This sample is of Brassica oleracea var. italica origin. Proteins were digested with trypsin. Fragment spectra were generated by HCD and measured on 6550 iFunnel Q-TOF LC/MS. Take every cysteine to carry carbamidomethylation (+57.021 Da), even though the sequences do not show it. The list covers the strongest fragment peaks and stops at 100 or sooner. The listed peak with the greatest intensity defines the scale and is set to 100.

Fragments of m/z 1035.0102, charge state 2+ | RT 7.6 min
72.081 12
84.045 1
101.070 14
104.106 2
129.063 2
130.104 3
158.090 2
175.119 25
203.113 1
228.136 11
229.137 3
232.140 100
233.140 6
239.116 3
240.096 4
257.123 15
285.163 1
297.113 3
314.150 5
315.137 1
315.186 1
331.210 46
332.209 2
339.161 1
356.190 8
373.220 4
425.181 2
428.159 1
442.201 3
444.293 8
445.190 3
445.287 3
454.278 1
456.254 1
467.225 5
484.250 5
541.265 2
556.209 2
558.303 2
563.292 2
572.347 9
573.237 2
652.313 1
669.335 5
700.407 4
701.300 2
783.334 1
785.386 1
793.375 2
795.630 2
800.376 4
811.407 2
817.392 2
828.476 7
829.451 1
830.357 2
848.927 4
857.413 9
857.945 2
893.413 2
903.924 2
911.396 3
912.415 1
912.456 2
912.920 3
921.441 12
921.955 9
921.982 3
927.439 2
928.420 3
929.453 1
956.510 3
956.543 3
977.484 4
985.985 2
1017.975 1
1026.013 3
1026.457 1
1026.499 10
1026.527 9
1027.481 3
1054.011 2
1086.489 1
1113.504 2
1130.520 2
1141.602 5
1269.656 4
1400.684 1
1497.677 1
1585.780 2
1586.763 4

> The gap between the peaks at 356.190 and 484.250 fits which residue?
The observed gap, 128.060, agrees with the residue mass of glutamine (Q), 128.059.

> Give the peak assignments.
175.12 [y1 +R], 232.14 [y2 +G], 331.21 [y3 +V], 444.29 [y4 +I], 572.35 [y5 +Q], 700.41 [y6 +Q], 828.48 [y7 +Q], 956.54 [y8 +Q], 1141.60 [y10 +GQ], 1269.66 [y11 +Q], 1400.68 [y12 +M], 1585.78 [y14 +GQ], 857.41 [y15^2 +Q], 921.44 [y16^2 +Q], 228.14 [b2 +VQ], 356.19 [b3 +Q], 484.25 [b4 +Q], 541.27 [b5 +G], 669.34 [b6 +Q], 800.38 [b7 +M], 928.42 [b8 +Q], 1113.50 [b10 +GQ], 1497.68 [b13 +QQQ], 158.09 [y1-NH3], 848.93 [y15-NH3^2], 339.16 [b3-NH3], 467.23 [b4-NH3], 652.31 [b6-NH3], 783.33 [b7-NH3], 911.40 [b8-NH3], 456.25 [a4], 1026.01 [prec-H2O^2], 1026.50 [prec-NH3^2], 257.12 [int(QQ)], 442.20 [int(QQQG)], 72.08 [Imm-V], 84.05 [Imm-Q-NH3], 101.07 [Imm-Q]

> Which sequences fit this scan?
- VQQQGQMQGQQQQQIVGR	99%

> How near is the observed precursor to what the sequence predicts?
The m/z should be 1035.0189 in theory, so the error is -8.4 ppm.

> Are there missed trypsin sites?
No missed cleavages.

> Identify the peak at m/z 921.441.
The ion y16^2 gives the peak at m/z 921.441; it corresponds to the last 16 residues (QQGQMQGQQQQQIVGR), charge 2+.

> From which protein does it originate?
Bifunctional inhibitor/plant lipid transfer protein/seed storage helical domain-containing protein (BOLC1T02262H, A0A3P6EWZ9), residues 132 to 149.